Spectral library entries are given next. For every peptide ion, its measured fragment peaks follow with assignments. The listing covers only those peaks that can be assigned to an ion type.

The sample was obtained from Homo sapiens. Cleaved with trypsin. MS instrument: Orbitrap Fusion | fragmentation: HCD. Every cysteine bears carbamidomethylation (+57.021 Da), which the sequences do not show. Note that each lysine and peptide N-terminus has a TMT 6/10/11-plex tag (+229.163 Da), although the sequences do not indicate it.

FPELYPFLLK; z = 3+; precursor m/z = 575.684
```text
120.080 <259> "imm. F"
136.076 <999> "imm. Y"
230.170 <793> "tag ion"
376.276 <920> "y1"
377.239 <281> "b1"
423.785 <154> "y5^2+"
489.360 <744> "y2"
505.319 <156> "y6^2+"
602.443 <389> "y3"
603.334 <512> "b3"
688.424 <140> "a4"
716.419 <872> "b4"
749.514 <450> "y4"
846.565 <394> "y5"
851.489 <166> "a5"
879.481 <664> "b5"
```
P(correct): 0.99

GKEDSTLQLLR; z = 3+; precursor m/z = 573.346
```text
158.092 <93> "y1-NH3"
175.119 <670> "y1"
230.170 <317> "tag ion"
271.176 <104> "y2-NH3"
387.250 <99> "b3^2+"
444.763 <839> "b4^2+"
488.279 <55> "b5^2+"
529.799 <75> "b6-H2O^2+"
538.803 <317> "b6^2+"
567.345 <173> "precursor-H2O^3+"
595.345 <306> "b7^2+"
642.429 <58> "y5"
659.375 <999> "b8^2+"
715.917 <445> "b9^2+"
743.476 <64> "y6"
830.511 <607> "y7"
945.540 <61> "y8"
```
P(correct): 0.99